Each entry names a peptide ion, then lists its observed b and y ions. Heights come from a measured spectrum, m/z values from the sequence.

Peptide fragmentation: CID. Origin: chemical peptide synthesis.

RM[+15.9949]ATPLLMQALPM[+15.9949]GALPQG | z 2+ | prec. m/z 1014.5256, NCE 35
301.151 18 y3
414.235 7 y4
476.229 5 b4
621.839 2 b11²⁺
670.365 2 b12²⁺
686.365 8 b6
689.329 2 y7
772.393 3 b14²⁺
786.381 100 y8
799.449 19 b7
807.912 17 b15²⁺
864.454 36 b16²⁺
899.466 15 y9
912.980 9 b17²⁺
930.490 15 b8
970.503 8 y10
977.010 10 b18²⁺
1058.549 9 b9
1098.561 8 y11
1129.586 19 b10
1229.602 10 y12
1242.670 100 b11
1342.686 2 y13
1486.758 5 b13
1552.823 11 y15
1614.816 9 b15
1727.901 56 b16

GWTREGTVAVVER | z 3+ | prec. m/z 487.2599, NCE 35
175.119 4 y1
202.119 3 y3²⁺
244.108 12 b2
251.653 14 y4²⁺
287.171 18 y5²⁺
304.162 19 y2
315.653 3 b5²⁺
336.706 24 y6²⁺
344.164 4 b6²⁺
345.156 1 b3
387.229 5 y7²⁺
394.688 15 b7²⁺
403.230 92 y3
415.740 5 y8²⁺
444.222 80 b8²⁺
479.741 28 b9²⁺
480.261 39 y9²⁺
501.257 4 b4
502.298 95 y4
529.275 41 b10²⁺
558.312 5 y10²⁺
573.336 100 y5
578.809 19 b11²⁺
608.836 57 y11²⁺
630.299 9 b5
643.330 7 b12²⁺
672.404 19 y6
687.321 5 b6
701.875 3 y12²⁺
773.452 3 y7
788.369 36 b7
887.437 9 b8
958.474 5 b9
959.516 4 y9

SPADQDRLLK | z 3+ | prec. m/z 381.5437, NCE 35
130.602 3 y2²⁺
147.113 3 y1
185.092 11 b2
256.129 3 b3
265.195 5 y4²⁺
371.156 5 b4
373.281 5 y3
386.737 9 y6²⁺
442.217 3 b8²⁺
444.251 12 y7²⁺
479.769 100 y8²⁺
499.215 6 b5
528.296 48 y9²⁺
529.382 3 y4

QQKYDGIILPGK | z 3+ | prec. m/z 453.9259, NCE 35
147.113 2 y1
204.134 3 y2
207.639 2 y4²⁺
257.124 1 b2
264.181 20 y5²⁺
301.187 48 y3
320.723 2 y6²⁺
332.158 5 b5²⁺
349.234 2 y7²⁺
385.219 24 b3
414.271 47 y4
417.211 19 b7²⁺
473.753 7 b8²⁺
527.355 100 y5
530.295 5 b9²⁺
548.283 2 b4
552.327 8 y10²⁺
607.332 7 b11²⁺
616.356 3 y11²⁺
640.439 3 y6
663.310 3 b5
697.461 12 y7
720.331 2 b6
833.415 6 b7

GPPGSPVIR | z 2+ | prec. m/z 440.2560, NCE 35
155.081 17 b2
252.134 4 b3
309.156 2 b4
363.219 23 y7²⁺
396.188 6 b5
411.745 4 y8²⁺
484.324 10 y4
571.356 3 y5
628.378 12 y6
705.393 1 b8
725.430 100 y7

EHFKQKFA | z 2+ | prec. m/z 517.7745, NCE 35
237.123 24 y2
267.109 23 b2
365.218 8 y3
384.724 3 y6²⁺
399.716 12 b6²⁺
414.177 15 b3
453.253 31 y7²⁺
473.251 100 b7²⁺
493.277 8 y4
621.372 21 y5
670.331 4 b5
768.440 45 y6
798.426 16 b6

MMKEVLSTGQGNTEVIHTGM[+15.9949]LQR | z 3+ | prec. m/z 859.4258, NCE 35
391.183 5 b3
410.209 2 b7²⁺
416.262 7 y3
486.258 2 y8²⁺
520.226 20 b4
535.792 2 y9²⁺
553.273 5 b10²⁺
581.783 5 b11²⁺
600.314 9 y10²⁺
619.294 23 b5
620.318 16 y5
650.838 9 y11²⁺
689.329 7 b13²⁺
707.859 5 y12²⁺
721.366 23 y6
732.378 39 b6
736.370 27 y13²⁺
753.850 14 b14²⁺
800.399 5 y14²⁺
803.384 95 b15²⁺
819.410 34 b7
828.910 86 y15²⁺
879.434 30 y16²⁺
920.458 7 b8
922.950 98 y17²⁺
928.456 11 b17²⁺
971.509 20 y8
977.479 9 b9
978.979 9 b18²⁺
979.492 100 y18²⁺
1007.490 2 b19²⁺
1029.026 43 y19²⁺
1070.578 9 y9
1093.547 59 y20²⁺
1105.538 7 b10
1157.595 11 y21²⁺
1162.559 7 b11
1199.620 7 y10
1201.579 9 b22²⁺
1223.115 7 y22²⁺
1471.732 2 y13
1506.693 2 b14
1605.761 2 b15

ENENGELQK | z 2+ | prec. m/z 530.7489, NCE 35
244.093 6 b2
275.171 22 y2
344.685 5 y6²⁺
373.135 5 b3
388.255 32 y3
409.206 8 y7²⁺
466.228 12 y8²⁺
487.178 74 b4
517.298 18 y4
544.200 2 b5
574.320 100 y5
673.242 3 b6
688.362 23 y6
786.326 6 b7
817.405 9 y7
914.385 20 b8
931.448 6 y8

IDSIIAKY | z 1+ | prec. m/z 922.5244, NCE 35
310.176 15 y2
316.150 25 b3
381.213 24 y3
429.234 48 b4
494.297 16 y4
542.318 29 b5
607.381 5 y5
613.356 44 b6
694.413 100 y6
741.451 66 b7
809.440 10 y7

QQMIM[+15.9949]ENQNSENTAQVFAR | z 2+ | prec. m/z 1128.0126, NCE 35
388.165 5 b3
393.224 76 y3
492.293 61 y4
501.249 5 b4
620.352 85 y5
648.284 7 b5
691.389 68 y6
777.327 10 b6
792.436 63 y7
877.892 20 y15²⁺
891.370 7 b7
906.479 100 y8
934.434 12 y16²⁺
999.954 12 y17²⁺
1019.428 15 b8
1035.522 46 y9
1063.983 10 y18²⁺
1122.554 12 y10
1220.503 10 b10
1236.597 93 y11
1349.546 15 b11
1364.655 49 y12
1463.589 10 b12
1478.698 88 y13
1564.637 10 b13
1607.741 59 y14
1635.674 15 b14
1754.776 56 y15
1763.732 12 b15
1862.801 29 b16
1867.860 12 y16
1998.901 17 y17

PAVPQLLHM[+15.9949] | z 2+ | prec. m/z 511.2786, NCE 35
166.053 2 y1
169.097 29 b2
268.166 33 b3
303.112 6 y2
377.699 6 y6²⁺
416.196 5 y3
427.234 9 y7²⁺
428.756 5 b8²⁺
493.277 6 b5
529.280 3 y4
606.361 4 b6
719.445 5 b7
754.392 100 y6
853.460 9 y7
856.504 4 b8
924.497 2 y8

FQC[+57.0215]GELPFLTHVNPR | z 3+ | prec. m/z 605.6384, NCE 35
276.134 11 b2
386.215 2 y3
436.165 4 b3
485.283 2 y4
540.801 7 y9²⁺
622.229 3 b5
661.864 3 y11²⁺
690.375 14 y12²⁺
723.390 2 y6
770.390 100 y13²⁺
772.372 2 b13²⁺
1080.595 3 y9

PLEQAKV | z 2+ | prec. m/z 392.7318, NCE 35
118.086 4 y1
211.144 35 b2
246.181 9 y2
317.218 8 y3
334.192 16 b6²⁺
340.187 23 b3
344.205 16 y6²⁺
445.277 13 y4
468.245 22 b4
539.282 51 b5
574.320 100 y5
667.377 26 b6
687.404 32 y6

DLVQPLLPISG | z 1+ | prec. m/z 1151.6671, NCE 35
373.208 3 y4
456.245 3 b4
486.292 2 y5
666.382 6 b6
696.429 26 y7
779.466 100 b7
824.488 9 y8
876.519 1 b8
923.556 2 y9
989.603 15 b9
1036.640 1 y10
1076.635 14 b10